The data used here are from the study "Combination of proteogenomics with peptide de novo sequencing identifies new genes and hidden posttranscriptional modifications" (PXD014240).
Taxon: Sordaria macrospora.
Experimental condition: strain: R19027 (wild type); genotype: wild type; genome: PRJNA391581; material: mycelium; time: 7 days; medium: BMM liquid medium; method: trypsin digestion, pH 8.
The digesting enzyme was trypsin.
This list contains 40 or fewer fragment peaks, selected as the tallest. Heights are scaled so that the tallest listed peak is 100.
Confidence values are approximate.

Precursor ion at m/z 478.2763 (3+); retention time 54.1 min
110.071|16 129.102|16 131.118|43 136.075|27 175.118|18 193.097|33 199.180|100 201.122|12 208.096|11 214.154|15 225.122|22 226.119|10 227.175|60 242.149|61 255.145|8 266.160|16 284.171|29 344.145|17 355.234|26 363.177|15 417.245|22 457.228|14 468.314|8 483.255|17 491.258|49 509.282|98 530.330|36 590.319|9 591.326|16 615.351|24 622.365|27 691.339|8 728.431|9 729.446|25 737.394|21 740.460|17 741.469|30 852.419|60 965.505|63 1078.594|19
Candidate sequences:
  LQILLDDLPQHK (secure)
Formula: C65H109N17O19
Share of listed intensity explained: 66%
Species: Sordaria macrospora
Annotation: 199.18 internal IL-CO; 509.28 y4; 965.51 y8; 242.15 b2; 852.42 y7; 227.18 internal IL; 284.17 y2; 622.37 y5; 355.23 b3; 225.12 b2-NH3; 737.39 y6; 1078.59 y9; 344.15 internal LDD; 483.26 y8++; 129.10 y1-H2O; 110.07 imm H; 266.16 y2-H2O; 363.18 internal PQH; 214.15 a2; 457.23 internal LLDD; 226.12 internal PQ; 255.15 y4++; 468.31 b4